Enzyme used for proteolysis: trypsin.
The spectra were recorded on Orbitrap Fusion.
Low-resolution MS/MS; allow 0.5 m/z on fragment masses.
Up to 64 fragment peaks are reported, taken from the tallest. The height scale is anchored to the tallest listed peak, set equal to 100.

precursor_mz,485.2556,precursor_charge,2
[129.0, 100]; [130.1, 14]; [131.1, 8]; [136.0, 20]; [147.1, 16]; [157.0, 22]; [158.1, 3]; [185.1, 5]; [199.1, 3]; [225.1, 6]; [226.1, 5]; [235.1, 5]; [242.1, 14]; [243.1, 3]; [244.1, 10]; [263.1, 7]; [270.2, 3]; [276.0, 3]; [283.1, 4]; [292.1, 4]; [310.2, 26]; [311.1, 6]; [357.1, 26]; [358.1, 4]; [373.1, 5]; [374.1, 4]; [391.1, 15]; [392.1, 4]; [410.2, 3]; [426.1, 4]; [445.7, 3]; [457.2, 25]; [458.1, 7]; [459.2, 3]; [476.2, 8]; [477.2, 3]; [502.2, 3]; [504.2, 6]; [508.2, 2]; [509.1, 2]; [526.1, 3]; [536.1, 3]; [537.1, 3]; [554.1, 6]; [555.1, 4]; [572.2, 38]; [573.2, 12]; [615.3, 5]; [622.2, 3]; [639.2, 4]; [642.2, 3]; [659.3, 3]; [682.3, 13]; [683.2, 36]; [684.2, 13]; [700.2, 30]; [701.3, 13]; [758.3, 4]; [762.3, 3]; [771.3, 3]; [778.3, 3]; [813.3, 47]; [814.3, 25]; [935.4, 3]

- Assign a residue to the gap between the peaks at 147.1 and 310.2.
  A gap of 163.1 fits tyrosine (Y), residue mass 163.1.

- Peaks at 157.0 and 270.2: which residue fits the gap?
  For a gap of 113.2, the match is leucine or isoleucine (L/I), with residue mass 113.1.

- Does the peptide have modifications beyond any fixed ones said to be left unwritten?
  No, there is none to report.

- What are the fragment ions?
  147.1: y1
310.2: y2
457.2: y3
572.2: y4
700.2: y5
813.3: y6
157.0: b2
270.2: b3
292.1: y2-H2O
554.1: y4-H2O
682.3: y5-H2O
683.2: y5-NH3
642.2: b6-H2O
129.0: a2
242.1: a3
136.0: imm. Y
458.1: y3 isotope
573.2: y4 isotope
684.2: y5-NH3 isotope
701.3: y5 isotope
814.3: y6 isotope

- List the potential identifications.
  GVLQDFYK (0.99)

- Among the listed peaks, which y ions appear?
  y1, y2, y3, y4, y5 and y6.

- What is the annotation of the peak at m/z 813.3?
  The signal at m/z 813.3 is annotated y6: the last 6 residues (LQDFYK), charge 1+.